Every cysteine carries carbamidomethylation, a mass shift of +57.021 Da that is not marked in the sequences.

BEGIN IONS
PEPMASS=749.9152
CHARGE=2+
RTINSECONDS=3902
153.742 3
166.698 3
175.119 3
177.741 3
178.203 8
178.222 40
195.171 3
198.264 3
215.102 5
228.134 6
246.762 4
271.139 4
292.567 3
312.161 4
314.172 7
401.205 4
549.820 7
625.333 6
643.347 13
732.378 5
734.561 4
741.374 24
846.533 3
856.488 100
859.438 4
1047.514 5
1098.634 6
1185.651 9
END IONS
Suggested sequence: VDVSK(gg)PDLTAALR
Estimated confidence: highly likely, 90%
Alternative assignments: n/a
Error: +0.5 ppm | Share of listed intensity explained: 55% | Cleavages seen: 5 of 12 | Protein match: Vimentin (VIM, P08670) | Organism: Homo sapiens | Measured neutral mass: 1497.816 Da
Fragment ions: 175.119 y1; 215.102 b2; 314.172 b3; 401.205 b4; 549.820 y9^2+; 625.333 b5-H2O; 643.347 b5; 856.488 y8; 1098.634 y9; 1185.651 y10

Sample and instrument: Sample origin: Homo sapiens. Sample details: strain: HEK293T; material: cells; genotype: mysterin ATPase mutant (K2426A/K2775A) overexpression; extract: K-ε-GG ubiquitin remnant peptide enrichment. Peptides were generated by digestion with trypsin. Instrument: Orbitrap Fusion Lumos (fragmentation by HCD).